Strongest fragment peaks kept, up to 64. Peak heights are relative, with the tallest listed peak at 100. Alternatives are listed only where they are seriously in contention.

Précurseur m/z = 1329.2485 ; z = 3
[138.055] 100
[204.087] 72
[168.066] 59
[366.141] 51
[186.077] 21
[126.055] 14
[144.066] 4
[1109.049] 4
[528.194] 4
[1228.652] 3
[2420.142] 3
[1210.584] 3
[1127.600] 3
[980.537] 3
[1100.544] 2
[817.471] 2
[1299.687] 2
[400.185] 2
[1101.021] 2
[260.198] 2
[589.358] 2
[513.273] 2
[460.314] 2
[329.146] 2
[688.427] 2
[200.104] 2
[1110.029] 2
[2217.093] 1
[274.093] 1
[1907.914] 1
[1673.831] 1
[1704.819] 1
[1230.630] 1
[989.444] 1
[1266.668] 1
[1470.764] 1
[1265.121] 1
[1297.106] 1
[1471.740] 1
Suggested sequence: AQEALSM[Oxidation]GNATFYEVESILK with an N-glycan of about 1769 Da, composition not settled
Reliability: 90%
Observed mass: 3984.724 Da
What each peak is:
- 138.06: ox HexNAc fragment
- 144.07: ox HexNAc fragment
- 168.07: ox HexNAc-2H2O
- 186.08: ox HexNAc-H2O
- 200.10: b2
- 204.09: ox HexNAc
- 260.20: y2
- 329.15: b3
- 366.14: ox HexHexNAc
- 400.19: b4
- 460.31: y4
- 513.27: b5
- 528.19: ox Hex2HexNAc
- 589.36: y5
- 688.43: y6
- 817.47: y7
- 980.54: y8
- 989.44: b10
- 1109.05: Y0++
- 1127.60: y9
- 1210.58: Y1++
- 1228.65: y10
- 1299.69: y11
- 1470.76: y13
- 1704.82: y15
- 2217.09: Y0
- 2420.14: Y1

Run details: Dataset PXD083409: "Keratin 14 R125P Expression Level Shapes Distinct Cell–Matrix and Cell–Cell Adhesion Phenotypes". organism=Homo sapiens. Cells grown 72 h, crosslinked with DTBP, lysed in RIPA, cell bodies washed off, adhesion complexes scraped, acetone-precipitated, in-gel trypsin digested; nanoLC-MS/MS (UltiMate 3000, Q Exactive HF, 60 min gradient), Mascot/Scaffold spectral counting. Experimental condition: material: integrin adhesion complexes from keratinocytes; time: 72 h culture; extract: DTBP-crosslinked integrin adhesion complex isolation, in-gel trypsin digestion. Enzymatic digestion was performed using trypsin. The peptides were measured on Q Exactive HF.